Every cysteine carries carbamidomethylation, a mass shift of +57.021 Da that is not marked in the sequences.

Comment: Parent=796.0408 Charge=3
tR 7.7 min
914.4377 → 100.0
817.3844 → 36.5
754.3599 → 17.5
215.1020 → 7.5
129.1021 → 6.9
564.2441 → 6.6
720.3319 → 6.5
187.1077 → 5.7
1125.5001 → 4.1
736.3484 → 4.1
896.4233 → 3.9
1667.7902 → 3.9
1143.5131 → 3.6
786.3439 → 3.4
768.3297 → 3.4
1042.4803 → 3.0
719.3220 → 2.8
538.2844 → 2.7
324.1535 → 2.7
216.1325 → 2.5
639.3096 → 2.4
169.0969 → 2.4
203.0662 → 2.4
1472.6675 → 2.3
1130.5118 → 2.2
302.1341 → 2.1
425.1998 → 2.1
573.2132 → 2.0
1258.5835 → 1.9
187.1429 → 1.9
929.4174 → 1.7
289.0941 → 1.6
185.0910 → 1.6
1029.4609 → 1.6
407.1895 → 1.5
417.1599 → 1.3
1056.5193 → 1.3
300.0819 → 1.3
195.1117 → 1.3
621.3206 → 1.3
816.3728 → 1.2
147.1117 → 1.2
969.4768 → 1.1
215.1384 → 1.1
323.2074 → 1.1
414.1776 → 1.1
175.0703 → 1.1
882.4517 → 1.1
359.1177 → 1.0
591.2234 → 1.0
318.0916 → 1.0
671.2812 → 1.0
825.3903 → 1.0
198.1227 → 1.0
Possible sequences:
  VDSDSSKPPETLTDPPGVCQEK | 99%
Modifications: only the fixed ones | Error: -0.0 ppm | Share of listed intensity explained: 82% | Bonds covered: 14 of 21 | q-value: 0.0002
Peak labels: y8 at 914.4377, y7 at 817.3844, b2 at 215.1020, y1-H2O at 129.1021, y4 at 564.2441, y6 at 720.3319, a2 at 187.1077, b11-H2O at 1125.5001, y8-H2O at 896.4233, y15 at 1667.7902, b11 at 1143.5131, b7 at 719.3220, internal PPETL at 538.2844, internal PPE at 324.1535, internal SK at 216.1325, internal DS at 203.0662, b14 at 1472.6675, y10 at 1130.5118, b3 at 302.1341, internal PPET at 425.1998, b6-H2O at 573.2132, internal TL-CO at 187.1429, internal CQ at 289.0941, y9 at 1029.4609, b4 at 417.1599, internal DSD-H2O at 300.0819, internal PP at 195.1117, b8 at 816.3728, y1 at 147.1117, internal TL at 215.1384, internal KPP at 323.2074, internal PGVC at 414.1776, internal SS at 175.0703, b6 at 591.2234, internal DSD at 318.0916, internal PGVCQE at 671.2812, internal SK-H2O at 198.1227

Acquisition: The digest was prepared with trypsin. Mass spectrometer: Orbitrap Fusion Lumos.